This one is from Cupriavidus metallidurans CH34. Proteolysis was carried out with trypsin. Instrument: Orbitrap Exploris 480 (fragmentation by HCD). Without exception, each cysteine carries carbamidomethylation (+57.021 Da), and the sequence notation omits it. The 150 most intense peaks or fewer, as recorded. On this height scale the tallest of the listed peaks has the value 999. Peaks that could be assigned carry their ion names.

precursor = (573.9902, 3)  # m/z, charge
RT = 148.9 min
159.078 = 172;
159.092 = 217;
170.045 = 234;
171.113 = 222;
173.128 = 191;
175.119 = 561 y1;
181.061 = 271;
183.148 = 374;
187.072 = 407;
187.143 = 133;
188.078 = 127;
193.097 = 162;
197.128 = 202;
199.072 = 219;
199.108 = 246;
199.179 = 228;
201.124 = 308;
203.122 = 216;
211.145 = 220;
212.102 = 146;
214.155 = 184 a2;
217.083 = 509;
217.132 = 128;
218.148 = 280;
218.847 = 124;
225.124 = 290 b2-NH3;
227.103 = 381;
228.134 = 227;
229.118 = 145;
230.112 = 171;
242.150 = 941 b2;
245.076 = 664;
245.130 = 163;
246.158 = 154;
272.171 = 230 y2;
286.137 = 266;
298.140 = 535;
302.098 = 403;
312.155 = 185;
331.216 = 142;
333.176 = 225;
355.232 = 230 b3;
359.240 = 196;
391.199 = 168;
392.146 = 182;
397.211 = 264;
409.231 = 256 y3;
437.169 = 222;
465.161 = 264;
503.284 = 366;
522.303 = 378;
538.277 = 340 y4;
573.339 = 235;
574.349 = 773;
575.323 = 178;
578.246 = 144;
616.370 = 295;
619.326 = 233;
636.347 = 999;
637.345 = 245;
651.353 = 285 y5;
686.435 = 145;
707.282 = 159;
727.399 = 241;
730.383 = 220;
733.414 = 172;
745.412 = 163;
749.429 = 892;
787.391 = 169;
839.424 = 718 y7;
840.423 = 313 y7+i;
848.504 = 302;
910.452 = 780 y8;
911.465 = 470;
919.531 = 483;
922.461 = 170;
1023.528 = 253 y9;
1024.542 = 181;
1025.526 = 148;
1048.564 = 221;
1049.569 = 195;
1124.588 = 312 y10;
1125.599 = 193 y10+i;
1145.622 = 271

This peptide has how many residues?
15 residues.

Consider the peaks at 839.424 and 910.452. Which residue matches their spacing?
The separation is 71.028, consistent with alanine (A) at residue mass 71.037.

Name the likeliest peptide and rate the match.
IQILQTLAGMLEHPR (99%)
Apparently also in the isolation window: DEGYLPEAVLNYLAR, 3+, precursor 574.96. Ions: b2 (245.076), y2 (246.158), b3 (302.098), y3 (359.240), b4 (465.161), y4 (522.303), b5 (578.246), y5 (636.347), y6 (749.429), y7 (848.504), y8 (919.531)